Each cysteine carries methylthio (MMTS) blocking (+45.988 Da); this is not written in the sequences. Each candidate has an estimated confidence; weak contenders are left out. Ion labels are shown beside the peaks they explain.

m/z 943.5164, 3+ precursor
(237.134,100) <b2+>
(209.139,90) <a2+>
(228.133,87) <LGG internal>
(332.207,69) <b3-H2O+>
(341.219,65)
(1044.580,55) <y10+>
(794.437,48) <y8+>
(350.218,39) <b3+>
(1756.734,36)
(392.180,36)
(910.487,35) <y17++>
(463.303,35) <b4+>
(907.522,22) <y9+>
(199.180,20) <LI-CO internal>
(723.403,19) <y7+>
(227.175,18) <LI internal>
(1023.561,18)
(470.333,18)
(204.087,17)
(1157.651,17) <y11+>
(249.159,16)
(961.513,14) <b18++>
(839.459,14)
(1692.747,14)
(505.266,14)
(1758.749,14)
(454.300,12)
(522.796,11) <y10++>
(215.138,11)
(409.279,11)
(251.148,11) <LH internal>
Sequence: HVLIFDLGGGTFDVSLLHIAGGVYTVK
Match confidence: probable
Modified residues: none
Molecular formula: C133H206N32O36
Calculated monoisotopic mass: 2827.5273 Da
Precursor error: +0.0 ppm
Bonds covered: 9 of 26
Order not shown by the fragments: H1-V2, F5-G10, T11-L16, G21-K27

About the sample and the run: The origin of the sample is Saccharomyces cerevisiae. Experimental condition: material: whole cell lysate, affinity pulldown eluate; medium: YPD; time: mid-exponential phase. The peptides come from proteins digested with trypsin. The spectra were recorded on Q Exactive.